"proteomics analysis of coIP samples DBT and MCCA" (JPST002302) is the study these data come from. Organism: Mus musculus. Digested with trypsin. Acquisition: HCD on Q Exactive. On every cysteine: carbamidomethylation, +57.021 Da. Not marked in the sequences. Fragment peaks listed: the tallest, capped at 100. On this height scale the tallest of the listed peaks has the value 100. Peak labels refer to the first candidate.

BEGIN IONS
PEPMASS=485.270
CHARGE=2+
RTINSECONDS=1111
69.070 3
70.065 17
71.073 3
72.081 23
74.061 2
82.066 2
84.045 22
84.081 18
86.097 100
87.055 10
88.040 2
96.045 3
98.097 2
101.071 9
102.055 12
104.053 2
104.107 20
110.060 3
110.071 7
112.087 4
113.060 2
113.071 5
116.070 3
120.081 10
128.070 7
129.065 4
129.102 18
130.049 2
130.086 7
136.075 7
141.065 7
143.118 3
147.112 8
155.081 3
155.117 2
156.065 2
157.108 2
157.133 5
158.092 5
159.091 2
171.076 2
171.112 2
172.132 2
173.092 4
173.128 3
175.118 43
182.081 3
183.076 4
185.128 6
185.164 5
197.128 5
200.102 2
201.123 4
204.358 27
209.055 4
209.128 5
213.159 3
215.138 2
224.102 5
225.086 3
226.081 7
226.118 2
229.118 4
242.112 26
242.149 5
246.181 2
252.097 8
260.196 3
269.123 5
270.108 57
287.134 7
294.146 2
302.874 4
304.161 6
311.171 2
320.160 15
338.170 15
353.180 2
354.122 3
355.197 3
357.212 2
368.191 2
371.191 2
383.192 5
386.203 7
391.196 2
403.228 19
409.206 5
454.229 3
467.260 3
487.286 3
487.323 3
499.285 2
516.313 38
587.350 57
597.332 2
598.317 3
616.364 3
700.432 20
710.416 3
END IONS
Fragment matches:
175.118  y(1) +R
304.161  y(2) +E
403.228  y(3) +V
516.313  y(4) +I
587.350  y(5) +A
700.432  y(6) +I
156.065  b(1) +[+26.0157]-E
270.108  b(2) +N
383.192  b(3) +I
454.229  b(4) +A
157.108  y(1)-18
158.092  y(1)-17
287.134  y(2)-17
386.203  y(3)-17
499.285  y(4)-17
252.097  b(2)-18
128.070  a(1)
242.112  a(2)
355.197  a(3)
157.133  internal IA-28
185.128  internal IA
185.164  internal IV-28
201.123  internal VE-28
213.159  internal IV
229.118  internal VE
72.081  imm V
84.045  imm E-18
86.097  imm L/I
87.055  imm N
102.055  imm E
112.087  imm R-17
Possible sequences:
#1 [+26.0157]-ENIAIVER, probability 0.90
PTMs: an acetaldehyde adduct on the N-terminus; Explained intensity: 60%; Cleavages seen: 7 of 7; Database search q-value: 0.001; Neutral mass: 968.525 Da